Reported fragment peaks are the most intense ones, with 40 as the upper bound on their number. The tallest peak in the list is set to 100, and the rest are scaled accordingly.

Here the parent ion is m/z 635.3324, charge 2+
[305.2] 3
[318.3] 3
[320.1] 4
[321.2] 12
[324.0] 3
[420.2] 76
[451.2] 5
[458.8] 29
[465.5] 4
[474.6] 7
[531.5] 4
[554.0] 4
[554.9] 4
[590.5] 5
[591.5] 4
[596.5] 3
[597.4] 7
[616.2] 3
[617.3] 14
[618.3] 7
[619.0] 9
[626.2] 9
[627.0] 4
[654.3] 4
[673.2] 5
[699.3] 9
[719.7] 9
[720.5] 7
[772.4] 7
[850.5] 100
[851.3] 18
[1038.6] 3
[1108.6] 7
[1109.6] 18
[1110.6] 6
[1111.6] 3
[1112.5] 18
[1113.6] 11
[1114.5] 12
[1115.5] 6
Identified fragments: 597.4: y4, 654.3: y5 +G, 850.5: y7 +PV, 420.2: b1 +[TMTpro]-D, 772.4: b5, 626.2: precursor-18^2, 851.3: y7 iso1
Call: [TMTpro]-DPVGVYC[Carbamidomethyl]R (fairly high, 90%)
Calculated mass: 1268.6508 Da | Error: -0.4 ppm | Intensity explained: 47% | Cleavages seen: 4 of 7 | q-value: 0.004 | Source protein: Kinesin-like protein KIF23 (KIF23, Q02241) | Residues: 24-31 | Organism: Homo sapiens | Stretches of unproven order: P2-V3, Y6-R8

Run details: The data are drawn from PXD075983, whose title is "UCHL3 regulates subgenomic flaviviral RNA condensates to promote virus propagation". The sample material stems from Homo sapiens. The sample: strain: HEK293; material: streptavidin pulldown of cell lysate; extract: biotinylated proteins (BASU proximity labelling, streptavidin enrichment); mixed conditions: ZIKV sfRNA-BoxB or control RNA motif, Zika virus or mock infection. The protein sample was treated with trypsin for digestion. The peptide ions were fragmented by CID; the mass spectrometer was Q Exactive HF. MS2 resolution: low (0.5 m/z tolerance).